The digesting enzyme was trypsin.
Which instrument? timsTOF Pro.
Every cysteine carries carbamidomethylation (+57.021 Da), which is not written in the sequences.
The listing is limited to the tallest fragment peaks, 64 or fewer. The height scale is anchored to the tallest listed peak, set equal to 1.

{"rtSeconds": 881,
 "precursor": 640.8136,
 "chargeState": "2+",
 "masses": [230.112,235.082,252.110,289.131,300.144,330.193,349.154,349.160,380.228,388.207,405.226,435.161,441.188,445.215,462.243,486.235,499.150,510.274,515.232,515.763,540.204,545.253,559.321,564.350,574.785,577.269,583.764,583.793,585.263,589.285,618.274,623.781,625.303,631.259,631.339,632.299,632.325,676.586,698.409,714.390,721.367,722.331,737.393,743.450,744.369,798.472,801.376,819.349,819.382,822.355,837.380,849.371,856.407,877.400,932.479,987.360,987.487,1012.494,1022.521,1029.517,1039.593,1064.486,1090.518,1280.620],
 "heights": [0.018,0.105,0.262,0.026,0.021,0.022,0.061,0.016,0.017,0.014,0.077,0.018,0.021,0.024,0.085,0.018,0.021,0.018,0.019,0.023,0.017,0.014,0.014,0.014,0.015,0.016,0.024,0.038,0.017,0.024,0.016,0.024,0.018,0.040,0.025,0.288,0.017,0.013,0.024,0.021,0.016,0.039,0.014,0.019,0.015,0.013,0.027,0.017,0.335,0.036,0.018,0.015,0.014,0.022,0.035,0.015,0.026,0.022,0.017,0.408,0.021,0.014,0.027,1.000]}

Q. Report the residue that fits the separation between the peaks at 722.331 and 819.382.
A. The gap comes to 97.051. The residue that fits is proline (P), residue mass 97.053.

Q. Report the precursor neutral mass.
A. 1279.613 Da. Working: subtract the proton mass 1.00728 from the m/z, then multiply by 2.

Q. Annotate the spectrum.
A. {"b(2)-NH3": 235.082, "b(2)": 252.110, "y(2)-NH3": 289.131, "b(3)": 349.160, "y(3)": 405.226, "b(4)-NH3": 445.215, "b(4)": 462.243, "int PLPAM": 510.274, "y(10)-H2O++": 574.785, "y(10)++": 583.793, "prec-NH3++": 632.299, "y(6)": 722.331, "y(7)-H2O": 801.376, "y(7)": 819.382, "y(9)-NH3": 1012.494, "y(9)": 1029.517, "prec": 1280.620}

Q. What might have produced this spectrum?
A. NHPLPAMDVMR [99%]

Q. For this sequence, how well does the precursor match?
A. The error is -3.0 ppm, given a calculated m/z of 640.8156.

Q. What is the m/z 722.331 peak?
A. m/z 722.331 represents y(6), namely the last 6 residues (AMDVMR), charge 1+.

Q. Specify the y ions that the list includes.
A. y3, y6, y7, y9 and y10.

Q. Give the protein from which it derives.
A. Aspartyl/glutamyl-tRNA(Asn/Gln) amidotransferase subunit C (gatC, B2UMP5), residues 53 to 63.